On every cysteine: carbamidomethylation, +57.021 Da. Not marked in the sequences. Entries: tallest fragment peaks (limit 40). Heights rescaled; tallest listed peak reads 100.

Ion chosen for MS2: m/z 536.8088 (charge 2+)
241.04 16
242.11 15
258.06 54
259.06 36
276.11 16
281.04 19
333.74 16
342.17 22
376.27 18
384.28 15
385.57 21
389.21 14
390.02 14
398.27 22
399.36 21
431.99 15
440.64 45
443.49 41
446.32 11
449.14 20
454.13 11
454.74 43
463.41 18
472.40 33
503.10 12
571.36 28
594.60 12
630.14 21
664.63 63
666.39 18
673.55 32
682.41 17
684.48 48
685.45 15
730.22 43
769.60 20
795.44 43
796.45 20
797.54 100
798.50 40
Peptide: ANRTKLIQE - 99%
Modified residues: none; Share of listed intensity explained: 28%
Peak assignments:
y2+	276.11
b3+	342.17
y3+	389.21
b5+	571.36
b6-H2O+	666.39
b6+	684.48
b6+ iso1	685.45
b7+	797.54
b7+ iso1	798.50

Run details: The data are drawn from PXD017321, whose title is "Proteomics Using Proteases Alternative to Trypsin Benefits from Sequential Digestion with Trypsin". The specimen is from Schizosaccharomyces pombe OY26. Run on LTQ Orbitrap Elite, fragmented with CID. MS2 resolution: low (0.5 m/z tolerance).